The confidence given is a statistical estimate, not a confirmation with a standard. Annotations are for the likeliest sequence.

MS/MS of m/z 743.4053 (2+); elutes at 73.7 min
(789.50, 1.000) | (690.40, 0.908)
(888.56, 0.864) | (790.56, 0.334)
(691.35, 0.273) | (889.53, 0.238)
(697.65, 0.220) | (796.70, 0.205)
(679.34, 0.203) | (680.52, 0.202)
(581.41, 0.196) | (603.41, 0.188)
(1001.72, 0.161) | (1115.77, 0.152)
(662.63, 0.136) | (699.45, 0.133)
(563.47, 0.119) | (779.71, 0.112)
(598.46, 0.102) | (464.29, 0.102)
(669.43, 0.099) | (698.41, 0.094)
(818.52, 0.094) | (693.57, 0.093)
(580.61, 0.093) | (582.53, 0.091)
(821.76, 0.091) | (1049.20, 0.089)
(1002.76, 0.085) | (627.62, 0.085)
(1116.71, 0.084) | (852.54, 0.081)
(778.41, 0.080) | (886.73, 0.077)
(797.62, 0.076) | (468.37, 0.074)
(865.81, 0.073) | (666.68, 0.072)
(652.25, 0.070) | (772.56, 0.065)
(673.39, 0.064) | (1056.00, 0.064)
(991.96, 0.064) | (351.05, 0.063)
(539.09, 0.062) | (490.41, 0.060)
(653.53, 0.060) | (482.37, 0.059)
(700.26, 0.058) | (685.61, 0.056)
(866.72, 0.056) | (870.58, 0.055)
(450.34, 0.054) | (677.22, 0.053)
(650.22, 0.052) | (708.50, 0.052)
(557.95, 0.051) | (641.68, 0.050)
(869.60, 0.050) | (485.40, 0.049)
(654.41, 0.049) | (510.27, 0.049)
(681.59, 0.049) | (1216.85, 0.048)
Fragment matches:
b5-NH3: 468.37
b5: 485.40
b6-NH3: 581.41
b6-NH3 isotope: 582.53
b6: 598.46
y5: 603.41
y6-NH3: 673.39
y6: 690.40
y6 isotope: 691.35
b7: 697.65
y7-NH3: 772.56
y7: 789.50
y7 isotope: 790.56
b8: 796.70
b8 isotope: 797.62
y8-H2O: 870.58
y8: 888.56
y8 isotope: 889.53
y9: 1001.72
y9 isotope: 1002.76
y10: 1115.77
y10 isotope: 1116.71
y11: 1216.85
Putative IDs:
  LGVTNLVVSNQDAR 99%
Theoretical neutral mass: 1484.7947 Da | Mass error: +0.9 ppm | Matched intensity: 63% | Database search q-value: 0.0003 | Stretches of unproven order: L1-V3, N10-R14

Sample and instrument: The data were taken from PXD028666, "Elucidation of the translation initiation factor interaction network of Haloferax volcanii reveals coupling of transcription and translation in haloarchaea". This one is from Haloferax volcanii. Sample details: material: cytoplasmic extract, nickel affinity eluate; extract: His6-tag co-affinity isolation, tryptic digest. The sample was digested using trypsin. Note that the data were acquired on LTQ Orbitrap Velos with CID fragmentation. Expect fragment mass errors of up to 0.5 m/z.